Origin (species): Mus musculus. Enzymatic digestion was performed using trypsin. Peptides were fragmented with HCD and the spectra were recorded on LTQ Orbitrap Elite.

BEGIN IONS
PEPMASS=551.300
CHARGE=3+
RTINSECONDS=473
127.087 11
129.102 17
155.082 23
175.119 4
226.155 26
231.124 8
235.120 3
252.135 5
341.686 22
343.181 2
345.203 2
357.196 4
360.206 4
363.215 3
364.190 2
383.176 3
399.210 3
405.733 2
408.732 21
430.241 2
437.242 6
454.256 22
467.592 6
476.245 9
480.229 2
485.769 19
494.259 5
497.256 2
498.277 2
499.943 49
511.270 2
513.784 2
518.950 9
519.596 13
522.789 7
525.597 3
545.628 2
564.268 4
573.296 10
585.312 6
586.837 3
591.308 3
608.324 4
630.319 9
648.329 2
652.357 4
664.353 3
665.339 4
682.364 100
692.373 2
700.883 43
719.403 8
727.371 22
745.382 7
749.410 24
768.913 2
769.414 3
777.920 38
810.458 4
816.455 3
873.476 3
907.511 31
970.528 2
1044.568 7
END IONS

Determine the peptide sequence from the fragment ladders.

The precursor is at m/z 551.300, its charge is 3+, and its neutral mass is 1650.878 Da.

Series: y; read from: C-terminus; start: water plus a proton (19.018):
y1 175.119: +156.101 = R
y3 399.210: +224.091 = tentatively H + S, order unknown
y4 498.277: +99.067 = V
y5 585.312: +87.035 = S
y6 682.364: +97.052 = P
y7 810.458: +128.094 = K
y8 907.511: +97.053 = P
y9 1044.568: +137.057 = H
The gap from the last y ion to the whole peptide (MH+) is 607.32, which corresponds to unidentified residues

In the b series, reading runs from the N-terminus and begins at a proton (1.007):
b2 155.082: +154.075 = tentatively G + P, order unknown
b3 252.135: +97.053 = P
b5 480.229: +228.094 = tentatively D + L/I, or E + V, or M + P, or N + N, order unknown
b6 608.324: +128.095 = K
b7 745.382: +137.058 = H
b9 970.528: +225.146 = tentatively K + P, order unknown

Putting the steps together: <gap 154.075>P<gap 228.094>KHPKPSV<gap 224.091>R. This is not a full sequence.

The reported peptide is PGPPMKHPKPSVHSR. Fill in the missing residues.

154.075 = PG (calculated 154.074)
228.094 = PM (calculated 228.093)
224.091 = HS (calculated 224.091)
Whole peptide: calculated 1650.878 Da, measured 1650.878.

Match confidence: high
Peak identities:
| m/z | ion |
|---|---|
| 175.119 | y1 |
| 399.210 | y3 |
| 498.277 | y4 |
| 585.312 | y5 |
| 682.364 | y6 |
| 341.686 | y6^2 |
| 810.458 | y7 |
| 405.733 | y7^2 |
| 907.511 | y8 |
| 454.256 | y8^2 |
| 1044.568 | y9 |
| 522.789 | y9^2 |
| 586.837 | y10^2 |
| 652.357 | y11^2 |
| 700.883 | y12^2 |
| 467.592 | y12^3 |
| 749.410 | y13^2 |
| 499.943 | y13^3 |
| 777.920 | y14^2 |
| 518.950 | y14^3 |
| 155.082 | b2 |
| 252.135 | b3 |
| 480.229 | b5 |
| 608.324 | b6 |
| 745.382 | b7 |
| 970.528 | b9 |
| 485.769 | b9^2 |
| 664.353 | y6-H2O |
| 665.339 | y6-NH3 |
| 513.784 | y9-H2O^2 |
| 692.373 | y12-NH3^2 |
| 768.913 | y14-H2O^2 |
| 769.414 | y14-NH3^2 |
| 727.371 | b7-H2O |
| 364.190 | b7-H2O^2 |
| 127.087 | a2 |
| 545.628 | p-NH3^3 |
| 226.155 | internal PK |
| 235.120 | internal HP |
| 357.196 | internal PMK |
| 363.215 | internal KHP |
| 383.176 | internal GPPM |
| 591.308 | internal PPMKH |
| 719.403 | internal PMKHPK |